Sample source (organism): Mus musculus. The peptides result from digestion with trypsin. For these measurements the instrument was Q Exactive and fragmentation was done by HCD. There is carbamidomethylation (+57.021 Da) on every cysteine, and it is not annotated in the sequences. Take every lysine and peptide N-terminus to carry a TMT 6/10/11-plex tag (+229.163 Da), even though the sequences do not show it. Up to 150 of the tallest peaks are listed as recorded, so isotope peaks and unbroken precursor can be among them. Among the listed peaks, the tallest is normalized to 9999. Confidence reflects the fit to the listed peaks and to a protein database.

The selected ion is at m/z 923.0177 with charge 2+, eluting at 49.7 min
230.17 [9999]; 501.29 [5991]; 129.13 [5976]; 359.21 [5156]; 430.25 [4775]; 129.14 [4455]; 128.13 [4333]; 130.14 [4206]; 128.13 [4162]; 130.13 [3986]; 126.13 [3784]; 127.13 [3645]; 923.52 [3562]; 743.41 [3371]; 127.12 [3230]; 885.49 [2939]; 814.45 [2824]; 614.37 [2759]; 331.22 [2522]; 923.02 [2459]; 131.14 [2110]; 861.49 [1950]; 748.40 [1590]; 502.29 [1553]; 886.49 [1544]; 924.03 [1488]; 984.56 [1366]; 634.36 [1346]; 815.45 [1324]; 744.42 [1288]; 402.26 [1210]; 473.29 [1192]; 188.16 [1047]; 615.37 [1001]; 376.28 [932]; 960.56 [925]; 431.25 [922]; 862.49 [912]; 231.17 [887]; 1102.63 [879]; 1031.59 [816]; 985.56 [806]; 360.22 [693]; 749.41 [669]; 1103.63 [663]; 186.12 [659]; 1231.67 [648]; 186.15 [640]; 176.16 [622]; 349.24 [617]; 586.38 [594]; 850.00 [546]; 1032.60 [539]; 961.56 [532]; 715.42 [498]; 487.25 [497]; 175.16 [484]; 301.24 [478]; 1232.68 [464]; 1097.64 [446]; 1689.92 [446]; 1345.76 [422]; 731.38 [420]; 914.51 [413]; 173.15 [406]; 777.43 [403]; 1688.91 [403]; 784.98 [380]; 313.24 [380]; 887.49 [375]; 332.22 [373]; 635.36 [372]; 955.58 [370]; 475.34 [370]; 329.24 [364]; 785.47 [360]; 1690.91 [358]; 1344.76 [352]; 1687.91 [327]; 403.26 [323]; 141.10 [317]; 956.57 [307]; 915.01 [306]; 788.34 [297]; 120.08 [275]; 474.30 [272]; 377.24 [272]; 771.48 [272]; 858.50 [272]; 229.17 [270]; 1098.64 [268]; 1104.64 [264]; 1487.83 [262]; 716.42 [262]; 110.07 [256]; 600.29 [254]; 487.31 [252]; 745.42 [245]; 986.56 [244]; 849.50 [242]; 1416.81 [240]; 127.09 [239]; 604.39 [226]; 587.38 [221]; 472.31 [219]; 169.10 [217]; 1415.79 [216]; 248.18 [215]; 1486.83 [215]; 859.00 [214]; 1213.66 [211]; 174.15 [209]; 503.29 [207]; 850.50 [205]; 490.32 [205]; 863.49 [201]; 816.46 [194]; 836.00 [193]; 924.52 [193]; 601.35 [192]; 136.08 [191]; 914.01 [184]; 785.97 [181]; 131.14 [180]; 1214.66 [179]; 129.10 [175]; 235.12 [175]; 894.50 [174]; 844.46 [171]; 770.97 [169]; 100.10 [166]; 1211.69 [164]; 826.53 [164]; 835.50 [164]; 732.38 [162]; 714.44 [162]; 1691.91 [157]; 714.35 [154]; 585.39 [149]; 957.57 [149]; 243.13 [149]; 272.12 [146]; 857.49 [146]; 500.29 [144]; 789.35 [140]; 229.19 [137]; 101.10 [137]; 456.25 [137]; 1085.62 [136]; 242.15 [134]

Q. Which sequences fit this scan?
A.
1) EAALEAAVLNKEE, 0.90

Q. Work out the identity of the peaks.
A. 230.17 cleaved tag, 501.29 b3, 129.13 tag reporter, 359.21 b1, 430.25 b2, 129.14 tag reporter, 128.13 tag reporter, 130.14 tag reporter, 128.13 tag reporter, 130.13 tag reporter, 126.13 tag reporter, 127.13 tag reporter, 923.52 parent++ M+1, 743.41 b5, 127.12 tag reporter, 885.49 b7, 814.45 b6, 614.37 b4, 331.22 a1, 923.02 parent++, 131.14 tag reporter, 861.49 y5, 748.40 y4, 502.29 b3 M+1, 886.49 b7 M+1, 924.03 parent++ M+2, 984.56 b8, 634.36 y3, 815.45 b6 M+1, 744.42 b5 M+1, 402.26 a2, 473.29 a3, 615.37 b4 M+1, 960.56 y6, 431.25 b2 M+1, 862.49 y5 M+1, 231.17 cleaved tag M+1, 1102.63 y8, 1031.59 y7, 985.56 b8 M+1, 360.22 b1 M+1, 749.41 y4 M+1, 1103.63 y8 M+1, 1231.67 y9, 586.38 a4, 1032.60 y7 M+1, 961.56 y6 M+1, 715.42 a5, 1232.68 y9 M+1, 1097.64 b9, 1345.76 y10 M+1, 731.38 y4-NH3, 914.51 parent-NH3++, 784.98 b11++, 887.49 b7 M+2, 332.22 a1 M+1, 635.36 y3 M+1, 785.47 b11++ M+1, 1344.76 y10, 403.26 a2 M+1, 915.01 parent-NH3++ M+1, 474.30 a3 M+1, 1098.64 b9 M+1, 1104.64 y8 M+2, 1487.83 y12 M+1, 716.42 a5 M+1, 487.31 internal-KE, 745.42 b5 M+2, 986.56 b8 M+2, 849.50 b12++, 587.38 a4 M+1, 472.31 internal-NK, 1415.79 y11, 1486.83 y12, 1213.66 y9-H2O, 503.29 b3 M+2, 863.49 y5 M+2, 816.46 b6 M+2, 924.52 parent++ M+3, 601.35 internal-NKE, 914.01 parent-H2O++, 785.97 b11++ M+2, 131.14 tag reporter, 1214.66 y9-H2O M+1, 844.46 y5-NH3, 1211.69 b10, 732.38 y4-NH3 M+1, 714.44 internal-LNKE, 585.39 internal-LNK, 243.13 internal-LE, 272.12 internal-EAA, 857.49 a7, 242.15 internal-AAV

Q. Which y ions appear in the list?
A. y3, y4, y5, y6, y7, y8, y9, y10, y11 and y12.

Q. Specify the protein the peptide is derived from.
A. Constitutive coactivator of PPAR-gamma-like protein 1 (FAM120A, Q6A0A9), residues 1100 to 1112.

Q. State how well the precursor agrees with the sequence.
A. The mass error is -4.8 ppm, as the calculated m/z is 923.0221.